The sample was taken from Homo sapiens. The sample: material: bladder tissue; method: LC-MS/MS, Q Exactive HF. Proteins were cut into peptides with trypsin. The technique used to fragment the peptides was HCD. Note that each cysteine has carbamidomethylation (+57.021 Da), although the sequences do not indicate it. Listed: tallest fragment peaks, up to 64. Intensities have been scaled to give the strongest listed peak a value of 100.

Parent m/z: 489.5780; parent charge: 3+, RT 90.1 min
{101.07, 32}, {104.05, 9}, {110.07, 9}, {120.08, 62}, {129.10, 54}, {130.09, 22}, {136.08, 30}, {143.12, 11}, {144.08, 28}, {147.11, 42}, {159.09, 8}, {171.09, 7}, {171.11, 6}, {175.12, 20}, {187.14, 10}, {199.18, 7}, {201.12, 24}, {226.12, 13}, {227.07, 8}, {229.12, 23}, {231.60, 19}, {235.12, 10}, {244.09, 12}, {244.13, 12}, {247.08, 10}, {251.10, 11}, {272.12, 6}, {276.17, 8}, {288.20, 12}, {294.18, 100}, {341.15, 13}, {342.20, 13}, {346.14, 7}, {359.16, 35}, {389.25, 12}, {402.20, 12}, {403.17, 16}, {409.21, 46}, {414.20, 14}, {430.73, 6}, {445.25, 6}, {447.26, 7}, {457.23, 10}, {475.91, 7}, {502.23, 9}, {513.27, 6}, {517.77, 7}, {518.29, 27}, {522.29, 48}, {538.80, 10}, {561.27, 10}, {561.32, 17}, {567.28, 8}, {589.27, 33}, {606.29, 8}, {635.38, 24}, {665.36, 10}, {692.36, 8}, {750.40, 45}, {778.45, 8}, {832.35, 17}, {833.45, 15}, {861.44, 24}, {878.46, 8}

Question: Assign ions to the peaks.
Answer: 147.11 [y1 +K], 294.18 [y2 +F], 409.21 [y3 +D], 522.29 [y4 +L], 635.38 [y5 +L], 750.40 [y6 +D], 878.46 [y7 +Q], 244.13 [b2 +DK], 359.16 [b3 +D], 589.27 [b5 +MV], 832.35 [b7 +QD], 129.10 [y1-H2O], 130.09 [y1-NH3], 276.17 [y2-H2O], 861.44 [y7-NH3], 430.73 [y7-H2O²⁺], 226.12 [b2-H2O], 341.15 [b3-H2O], 561.27 [a5], 201.12 [int(DL-CO)], 229.12 [int(DL)], 244.09 [int(QD)], 247.08 [int(DM)], 342.20 [int(DLL)], 346.14 [int(DMV)], 457.23 [int(DLLD)], 101.07 [imm Q], 104.05 [imm M], 120.08 [imm F]

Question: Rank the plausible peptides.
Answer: DKDMVQDLLDFK, near certain, 99%

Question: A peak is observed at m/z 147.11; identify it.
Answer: Identity of m/z 147.11: y1 - the last residue (K), charge 1+.

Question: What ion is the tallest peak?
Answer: m/z 294.18 is identified as y2, representing the last 2 residues (FK), charge 1+.

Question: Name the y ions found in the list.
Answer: y1, y2, y3, y4, y5, y6 and y7.

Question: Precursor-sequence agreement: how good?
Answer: Referenced to the computed m/z of 489.5780, the error is -0.1 ppm.